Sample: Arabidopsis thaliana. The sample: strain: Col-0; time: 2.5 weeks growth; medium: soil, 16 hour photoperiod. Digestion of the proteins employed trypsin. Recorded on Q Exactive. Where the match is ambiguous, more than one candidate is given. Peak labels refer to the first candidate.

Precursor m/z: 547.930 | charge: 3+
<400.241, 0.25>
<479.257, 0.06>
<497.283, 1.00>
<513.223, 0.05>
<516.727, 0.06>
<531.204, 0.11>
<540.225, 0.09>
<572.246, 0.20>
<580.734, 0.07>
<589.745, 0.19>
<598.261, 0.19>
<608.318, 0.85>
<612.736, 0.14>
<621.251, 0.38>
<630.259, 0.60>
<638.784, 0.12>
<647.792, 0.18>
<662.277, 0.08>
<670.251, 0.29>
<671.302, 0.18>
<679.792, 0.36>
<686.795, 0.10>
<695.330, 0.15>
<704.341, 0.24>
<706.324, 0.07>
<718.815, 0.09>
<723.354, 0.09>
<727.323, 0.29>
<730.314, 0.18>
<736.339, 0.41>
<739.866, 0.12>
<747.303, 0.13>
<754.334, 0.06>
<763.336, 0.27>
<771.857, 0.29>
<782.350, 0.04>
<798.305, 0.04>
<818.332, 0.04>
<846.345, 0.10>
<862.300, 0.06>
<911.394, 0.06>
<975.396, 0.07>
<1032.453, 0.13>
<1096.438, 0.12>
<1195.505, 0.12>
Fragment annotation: 497.283 is y(5), 1096.438 is y(10), 630.259 is y(11)^2, 679.792 is y(12)^2, 736.339 is y(13)^2, 771.857 is y(14)^2, 747.303 is y(7)-NH3, 1032.453 is y(10)-CH4SO, 1195.505 is y(11)-CH4SO, 598.261 is y(11)-CH4SO^2, 621.251 is y(11)-H2O^2, 647.792 is y(12)-CH4SO^2, 727.323 is y(13)-H2O^2, 763.336 is y(14)-NH3^2
Leading candidate: VALVYGQM[Oxidation]NEPPGAR with an aluminium ion in place of three protons (+23.958 Da); the site is not settled (confidence 40%)
Measured neutral mass: 1640.768 Da